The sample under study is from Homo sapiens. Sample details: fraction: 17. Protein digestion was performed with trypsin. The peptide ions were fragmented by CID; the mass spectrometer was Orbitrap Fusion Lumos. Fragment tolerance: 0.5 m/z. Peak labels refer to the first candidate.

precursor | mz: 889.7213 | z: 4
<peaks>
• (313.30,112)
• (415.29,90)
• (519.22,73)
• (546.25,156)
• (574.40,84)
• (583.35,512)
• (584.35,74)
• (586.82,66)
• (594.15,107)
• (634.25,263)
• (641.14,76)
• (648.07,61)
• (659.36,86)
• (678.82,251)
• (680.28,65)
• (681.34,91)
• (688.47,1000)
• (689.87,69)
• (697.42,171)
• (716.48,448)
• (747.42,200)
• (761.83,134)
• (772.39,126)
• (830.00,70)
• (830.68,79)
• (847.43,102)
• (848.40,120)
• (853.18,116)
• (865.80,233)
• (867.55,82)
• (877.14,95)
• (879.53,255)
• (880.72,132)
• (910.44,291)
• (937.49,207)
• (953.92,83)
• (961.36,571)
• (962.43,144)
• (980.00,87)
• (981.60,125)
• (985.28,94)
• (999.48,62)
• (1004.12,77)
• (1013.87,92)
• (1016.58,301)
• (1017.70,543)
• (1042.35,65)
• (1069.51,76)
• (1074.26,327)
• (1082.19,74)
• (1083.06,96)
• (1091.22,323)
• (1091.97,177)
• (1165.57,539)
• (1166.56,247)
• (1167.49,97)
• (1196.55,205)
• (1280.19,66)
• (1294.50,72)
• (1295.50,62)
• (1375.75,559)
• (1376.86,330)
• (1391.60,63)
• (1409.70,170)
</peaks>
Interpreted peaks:
519.22 y4
634.25 y5
747.42 y6
910.44 y7
981.60 y8
1165.57 y10
583.35 y10 2+
1294.50 y11
648.07 y11 2+
1409.70 y12
761.83 y13 2+
1042.35 y18 2+
1091.22 y19 2+
865.80 y21 3+
953.92 y23 3+
697.42 b5
848.40 b6
1375.75 b9
688.47 b9 2+
772.39 b11 2+
830.00 b12 2+
879.53 b13 2+
1017.70 b15 2+
1074.26 b16 2+
1196.55 b18 2+
1391.60 y12-H2O
1082.19 y19-H2O 2+
961.36 b14 2+ or b7
1166.56 y10 13C
1295.50 y11 13C
1376.86 b9 13C
Proposed peptide: [TMT6plex]-VALALC[Trioxidation]LGK[TMT6plex]PADVYLIDEPSAYLDSEQR [0.90]
Mods: a TMT 6/10/11-plex tag on the N-terminus, trioxidation on C6 and a TMT 6/10/11-plex tag on K9 | Chemical formula: C152[13C]8H257N35[15N]2O51S | Calculated monoisotopic mass: 3554.8584 Da | Precursor error: -0.6 ppm | Share of listed intensity explained: 67% | Backbone bonds with an ion: 17 of 27 | Source protein: ATP-binding cassette sub-family E member 1 (ABCE1, P61221)